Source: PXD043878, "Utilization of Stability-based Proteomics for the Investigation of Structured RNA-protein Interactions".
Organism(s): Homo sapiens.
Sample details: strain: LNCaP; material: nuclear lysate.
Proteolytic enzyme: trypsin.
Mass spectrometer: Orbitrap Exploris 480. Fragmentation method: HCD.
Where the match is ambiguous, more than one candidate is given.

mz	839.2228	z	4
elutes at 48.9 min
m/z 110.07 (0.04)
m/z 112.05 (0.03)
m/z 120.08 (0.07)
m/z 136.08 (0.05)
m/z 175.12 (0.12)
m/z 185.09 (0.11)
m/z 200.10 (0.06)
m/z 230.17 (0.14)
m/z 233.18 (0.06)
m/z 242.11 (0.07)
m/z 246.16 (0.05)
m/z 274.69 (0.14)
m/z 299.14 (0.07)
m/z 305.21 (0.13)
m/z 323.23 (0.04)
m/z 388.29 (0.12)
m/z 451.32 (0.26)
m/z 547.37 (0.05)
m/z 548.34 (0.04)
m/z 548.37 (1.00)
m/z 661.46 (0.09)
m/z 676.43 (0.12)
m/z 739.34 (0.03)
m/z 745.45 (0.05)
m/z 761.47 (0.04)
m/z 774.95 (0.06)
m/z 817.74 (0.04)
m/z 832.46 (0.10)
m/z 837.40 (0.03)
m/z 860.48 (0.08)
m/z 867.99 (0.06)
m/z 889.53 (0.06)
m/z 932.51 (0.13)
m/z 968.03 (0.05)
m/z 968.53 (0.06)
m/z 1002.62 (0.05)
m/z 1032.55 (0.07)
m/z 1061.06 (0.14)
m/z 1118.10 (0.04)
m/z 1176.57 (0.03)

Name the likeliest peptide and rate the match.
[Acetyl]-AAQK[TMTpro]DQQK[TMTpro]DAEAEGLSGTTLLPK[TMTpro], probability 0.99

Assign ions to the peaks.
451.32,y1 +K[TMTpro]
548.37,y2 +P
274.69,y2^2
661.46,y3 +L
185.09,b2 +[Acetyl]-AA
745.45,b4 +QK[TMTpro]
860.48,b5 +D
774.95,b8^2 +QQK[TMTpro]
832.46,b9^2 +D
867.99,b10^2 +A
932.51,b11^2 +E
968.03,b12^2 +A
1032.55,b13^2 +E
1061.06,b14^2 +G
968.53,b22^3
200.10,int(AQ)
548.34,int(K[TMTpro]D)
305.21,tag ion

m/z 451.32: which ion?
The peak at m/z 451.32 is assigned to y1, which represents the last residue (K), charge 1+.